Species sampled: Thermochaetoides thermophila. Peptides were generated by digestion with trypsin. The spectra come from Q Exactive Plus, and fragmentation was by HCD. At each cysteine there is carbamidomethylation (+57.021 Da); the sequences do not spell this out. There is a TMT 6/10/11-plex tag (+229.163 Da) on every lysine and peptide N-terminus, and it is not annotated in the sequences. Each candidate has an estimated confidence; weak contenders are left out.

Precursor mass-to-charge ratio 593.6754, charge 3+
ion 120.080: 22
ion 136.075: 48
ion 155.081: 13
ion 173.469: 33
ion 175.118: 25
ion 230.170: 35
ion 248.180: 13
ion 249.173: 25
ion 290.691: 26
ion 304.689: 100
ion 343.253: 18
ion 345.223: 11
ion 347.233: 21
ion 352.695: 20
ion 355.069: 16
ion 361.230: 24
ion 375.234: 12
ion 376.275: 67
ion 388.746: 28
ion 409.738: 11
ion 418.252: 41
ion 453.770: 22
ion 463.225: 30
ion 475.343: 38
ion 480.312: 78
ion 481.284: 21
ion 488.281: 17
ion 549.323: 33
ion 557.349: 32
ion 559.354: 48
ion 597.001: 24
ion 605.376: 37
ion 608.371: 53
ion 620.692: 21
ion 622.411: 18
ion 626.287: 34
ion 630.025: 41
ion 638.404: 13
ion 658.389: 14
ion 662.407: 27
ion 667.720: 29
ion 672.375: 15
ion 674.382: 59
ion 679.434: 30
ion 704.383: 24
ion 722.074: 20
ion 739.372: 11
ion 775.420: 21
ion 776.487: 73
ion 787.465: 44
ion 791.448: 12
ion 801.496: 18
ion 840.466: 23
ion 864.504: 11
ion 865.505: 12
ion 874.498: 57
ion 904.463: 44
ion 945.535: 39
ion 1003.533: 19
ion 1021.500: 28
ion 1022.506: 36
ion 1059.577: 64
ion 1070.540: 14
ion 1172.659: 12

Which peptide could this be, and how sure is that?
IDVM[Oxidation]AEVPGFVK (prob. 99%)

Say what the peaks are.
120.080 is immonium F | 230.170 is tag ion | 343.253 is b1+ | 376.275 is y1+ | 388.746 is y5++ | 475.343 is y2+ | 557.349 is b3+ | 622.411 is y3+ | 662.407 is y4-NH3+ | 679.434 is y4+ | 704.383 is b4+ | 775.420 is b5+ | 776.487 is y5+ | 840.466 is b6-CH4SO+ | 904.463 is b6+ | 1003.533 is b7+

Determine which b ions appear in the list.
b1, b3, b4, b5, b6 and b7.

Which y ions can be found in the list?
y1, y2, y3, y4 and y5.